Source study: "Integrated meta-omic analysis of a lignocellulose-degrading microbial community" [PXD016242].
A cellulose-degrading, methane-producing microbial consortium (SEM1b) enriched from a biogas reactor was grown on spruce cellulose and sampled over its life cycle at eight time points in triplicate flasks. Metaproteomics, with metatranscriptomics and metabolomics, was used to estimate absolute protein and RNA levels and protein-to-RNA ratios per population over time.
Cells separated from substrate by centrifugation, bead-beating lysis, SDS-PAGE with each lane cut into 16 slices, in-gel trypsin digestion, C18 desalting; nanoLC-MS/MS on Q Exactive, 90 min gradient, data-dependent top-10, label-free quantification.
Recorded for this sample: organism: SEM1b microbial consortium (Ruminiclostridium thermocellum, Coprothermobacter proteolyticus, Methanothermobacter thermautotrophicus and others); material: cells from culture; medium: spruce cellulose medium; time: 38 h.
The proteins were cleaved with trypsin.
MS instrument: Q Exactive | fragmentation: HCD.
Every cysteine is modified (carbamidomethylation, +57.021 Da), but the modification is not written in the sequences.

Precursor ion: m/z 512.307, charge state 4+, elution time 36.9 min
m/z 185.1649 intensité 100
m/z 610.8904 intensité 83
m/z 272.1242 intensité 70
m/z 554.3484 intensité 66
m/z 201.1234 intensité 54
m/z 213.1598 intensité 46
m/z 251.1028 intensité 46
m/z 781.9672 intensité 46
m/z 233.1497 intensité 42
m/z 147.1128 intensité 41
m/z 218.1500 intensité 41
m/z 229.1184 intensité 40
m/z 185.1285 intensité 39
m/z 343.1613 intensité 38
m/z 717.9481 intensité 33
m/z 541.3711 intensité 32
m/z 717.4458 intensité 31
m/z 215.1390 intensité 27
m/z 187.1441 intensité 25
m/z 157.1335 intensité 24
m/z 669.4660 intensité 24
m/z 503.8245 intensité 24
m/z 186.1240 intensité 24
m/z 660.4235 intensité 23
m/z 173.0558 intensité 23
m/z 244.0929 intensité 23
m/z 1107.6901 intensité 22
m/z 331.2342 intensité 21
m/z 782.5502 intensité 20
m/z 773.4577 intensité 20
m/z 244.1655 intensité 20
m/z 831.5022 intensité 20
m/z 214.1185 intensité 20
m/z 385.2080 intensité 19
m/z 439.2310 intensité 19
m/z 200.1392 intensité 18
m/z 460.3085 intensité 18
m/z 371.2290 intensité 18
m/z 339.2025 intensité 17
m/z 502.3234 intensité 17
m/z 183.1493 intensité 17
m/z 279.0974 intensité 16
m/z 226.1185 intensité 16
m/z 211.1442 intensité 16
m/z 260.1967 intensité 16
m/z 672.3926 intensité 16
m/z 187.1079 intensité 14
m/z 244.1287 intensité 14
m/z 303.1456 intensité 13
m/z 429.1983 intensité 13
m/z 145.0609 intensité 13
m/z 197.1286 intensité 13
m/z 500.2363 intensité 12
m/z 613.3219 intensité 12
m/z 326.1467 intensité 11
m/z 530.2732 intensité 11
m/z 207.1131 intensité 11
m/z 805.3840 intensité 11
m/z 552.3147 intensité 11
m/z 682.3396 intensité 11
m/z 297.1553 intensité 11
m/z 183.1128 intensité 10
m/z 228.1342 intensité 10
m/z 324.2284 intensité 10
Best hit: unassigned
Neutral mass: 2045.199 Da